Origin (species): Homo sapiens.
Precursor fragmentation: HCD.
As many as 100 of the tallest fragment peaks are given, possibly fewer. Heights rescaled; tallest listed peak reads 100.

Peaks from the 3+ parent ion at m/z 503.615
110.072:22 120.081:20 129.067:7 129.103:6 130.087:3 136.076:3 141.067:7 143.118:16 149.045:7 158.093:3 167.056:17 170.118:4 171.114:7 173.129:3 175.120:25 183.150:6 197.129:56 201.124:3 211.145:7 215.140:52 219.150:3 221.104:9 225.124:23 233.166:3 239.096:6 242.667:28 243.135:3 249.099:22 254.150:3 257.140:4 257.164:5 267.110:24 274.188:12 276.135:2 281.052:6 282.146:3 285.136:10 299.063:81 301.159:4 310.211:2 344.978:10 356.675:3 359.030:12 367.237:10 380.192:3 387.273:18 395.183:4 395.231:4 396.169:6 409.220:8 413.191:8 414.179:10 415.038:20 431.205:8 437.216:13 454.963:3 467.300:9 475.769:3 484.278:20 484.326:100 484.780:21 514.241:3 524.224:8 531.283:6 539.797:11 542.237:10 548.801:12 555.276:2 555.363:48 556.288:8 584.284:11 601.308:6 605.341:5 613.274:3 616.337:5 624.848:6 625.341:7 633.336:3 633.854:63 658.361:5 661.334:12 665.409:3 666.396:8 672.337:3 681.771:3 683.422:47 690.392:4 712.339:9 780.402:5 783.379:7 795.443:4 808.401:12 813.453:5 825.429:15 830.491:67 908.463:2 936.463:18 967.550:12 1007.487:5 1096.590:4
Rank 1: ELGLEHFQAPLVR (0.99)
Formula: C69H109N19O19; Calculated mass: 1507.8147 Da; Backbone bonds with an ion: 12 of 12; Protein: Opioid growth factor receptor (OGFR, Q9NZT2); Location: 222-234; Protein's organism: Homo sapiens; Observed mass: 1507.823 Da
Peak identities: 110.07 imm. H, 120.08 imm. F, 143.12 int. LG-CO, 158.09 y1-NH3, 171.11 int. LG, 175.12 y1, 183.15 int. PL-CO, 211.15 int. PL, 215.14 a2, 225.12 b2-H2O, 242.67 y4^2+, 243.14 b2, 249.10 int. EH-H2O, 257.14 int. HF-CO, 257.16 y2-NH3, 267.11 int. EH, 274.19 y2, 276.14 int. FQ, 282.15 b3-H2O, 285.14 int. HF, 310.21 int. PLV, 380.19 int. LEH, 387.27 y3, 395.23 b4-H2O, 396.17 int. EHF-H2O, 413.19 int. HFQ, 414.18 int. EHF, 437.22 int. GLEH, 467.30 y4-NH3, 475.77 y8-NH3^2+, 484.28 y8^2+, 484.33 y4, 484.78 y8^2+ isotope, 539.80 y9-H2O^2+, 542.24 int. EHFQ, 548.80 y9^2+, 555.36 y5, 605.34 y10^2+, 624.85 y11-H2O^2+, 625.34 y11-NH3^2+, 633.85 y11^2+, 661.33 b6-H2O, 666.40 y6-NH3, 683.42 y6, 690.39 y12^2+, 808.40 b7-H2O, 830.49 y7, 936.46 b8-H2O, 967.55 y8, 1096.59 y9